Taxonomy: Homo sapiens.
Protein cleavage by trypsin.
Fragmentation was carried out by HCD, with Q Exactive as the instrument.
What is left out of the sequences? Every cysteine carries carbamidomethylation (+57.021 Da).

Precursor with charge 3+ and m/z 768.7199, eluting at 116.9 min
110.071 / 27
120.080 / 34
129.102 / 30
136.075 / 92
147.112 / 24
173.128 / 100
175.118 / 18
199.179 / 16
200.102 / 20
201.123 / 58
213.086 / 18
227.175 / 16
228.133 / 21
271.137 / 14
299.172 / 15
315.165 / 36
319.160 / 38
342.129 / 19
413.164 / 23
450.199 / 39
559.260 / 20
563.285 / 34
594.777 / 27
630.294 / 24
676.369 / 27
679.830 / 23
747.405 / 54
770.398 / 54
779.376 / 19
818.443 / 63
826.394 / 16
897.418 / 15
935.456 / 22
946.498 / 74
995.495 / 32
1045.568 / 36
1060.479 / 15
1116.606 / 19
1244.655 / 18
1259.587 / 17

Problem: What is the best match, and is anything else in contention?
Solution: SINPDEAVAYGAAVQAAILMGDK (prob. 0.99)

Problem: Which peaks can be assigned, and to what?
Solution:
ion	m/z
y1	147.112
y3	319.160
y4	450.199
y5	563.285
y6	676.369
y7	747.405
y8	818.443
y9	946.498
y10	1045.568
y11	1116.606
y13	1244.655
y20(2+)	995.495
b2	201.123
b3	315.165
b8	826.394
b13	1259.587
y1-H2O	129.102
a2	173.128
internal IL-CO	199.179
internal QA	200.102
internal PD	213.086
internal IL	227.175
internal IN	228.133
internal QAA	271.137
internal AVQ	299.172
internal PDE	342.129
internal PDEA	413.164
Imm-Y	136.075

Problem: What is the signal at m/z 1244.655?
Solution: At m/z 1244.655: y13, corresponding to the last 13 residues (GAAVQAAILMGDK), charge 1+.

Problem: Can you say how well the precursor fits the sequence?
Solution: A theoretical m/z of 768.7229 puts the error at -3.8 ppm.